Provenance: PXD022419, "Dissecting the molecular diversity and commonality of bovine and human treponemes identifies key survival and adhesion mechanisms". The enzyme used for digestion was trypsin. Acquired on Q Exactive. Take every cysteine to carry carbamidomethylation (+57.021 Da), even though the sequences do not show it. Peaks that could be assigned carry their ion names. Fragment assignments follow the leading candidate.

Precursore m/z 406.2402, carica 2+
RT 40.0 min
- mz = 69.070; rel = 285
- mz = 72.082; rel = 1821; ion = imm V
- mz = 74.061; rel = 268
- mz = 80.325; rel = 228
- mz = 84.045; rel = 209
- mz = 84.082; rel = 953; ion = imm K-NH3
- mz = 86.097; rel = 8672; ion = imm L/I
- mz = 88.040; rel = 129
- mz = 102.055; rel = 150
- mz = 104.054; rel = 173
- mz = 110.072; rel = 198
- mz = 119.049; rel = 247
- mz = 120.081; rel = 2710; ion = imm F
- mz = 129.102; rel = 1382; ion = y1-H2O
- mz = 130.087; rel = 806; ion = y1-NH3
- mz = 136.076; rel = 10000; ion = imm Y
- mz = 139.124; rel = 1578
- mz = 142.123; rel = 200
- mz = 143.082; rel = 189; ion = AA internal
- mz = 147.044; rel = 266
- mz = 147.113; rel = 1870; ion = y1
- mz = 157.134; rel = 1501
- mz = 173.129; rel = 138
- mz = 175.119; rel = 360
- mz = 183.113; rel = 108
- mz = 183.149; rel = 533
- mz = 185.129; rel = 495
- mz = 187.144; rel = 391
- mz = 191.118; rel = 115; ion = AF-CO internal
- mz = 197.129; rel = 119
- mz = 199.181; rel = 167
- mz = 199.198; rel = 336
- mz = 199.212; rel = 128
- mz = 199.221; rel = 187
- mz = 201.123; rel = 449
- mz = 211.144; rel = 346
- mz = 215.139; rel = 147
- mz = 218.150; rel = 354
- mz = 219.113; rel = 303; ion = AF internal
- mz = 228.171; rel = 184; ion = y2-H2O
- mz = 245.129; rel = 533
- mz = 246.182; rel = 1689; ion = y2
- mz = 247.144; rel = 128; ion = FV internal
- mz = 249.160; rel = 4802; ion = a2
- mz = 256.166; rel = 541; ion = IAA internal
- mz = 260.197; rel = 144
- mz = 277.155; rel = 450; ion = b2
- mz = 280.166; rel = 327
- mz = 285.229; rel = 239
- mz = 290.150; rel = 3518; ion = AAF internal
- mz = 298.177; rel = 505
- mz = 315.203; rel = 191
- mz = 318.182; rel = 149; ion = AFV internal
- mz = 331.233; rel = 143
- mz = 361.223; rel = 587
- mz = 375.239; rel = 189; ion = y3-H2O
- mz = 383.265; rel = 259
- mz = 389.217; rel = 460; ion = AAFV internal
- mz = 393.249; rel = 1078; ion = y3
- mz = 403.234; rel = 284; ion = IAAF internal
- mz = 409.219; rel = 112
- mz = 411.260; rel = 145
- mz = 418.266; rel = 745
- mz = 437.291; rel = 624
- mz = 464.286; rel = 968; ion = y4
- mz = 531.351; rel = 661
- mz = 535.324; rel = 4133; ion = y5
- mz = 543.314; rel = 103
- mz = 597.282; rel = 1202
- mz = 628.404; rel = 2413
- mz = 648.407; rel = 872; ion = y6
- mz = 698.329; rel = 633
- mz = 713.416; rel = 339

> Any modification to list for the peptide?
The answer is no.

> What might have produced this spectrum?
YIAAFVK (99%)
Probable second peptide in the scan: AIPLSIAK [z=2] - 185.129 [b2] | 218.150 [y2] | 331.233 [y3] | 418.266 [y4] | 531.351 [y5] | 628.404 [y6]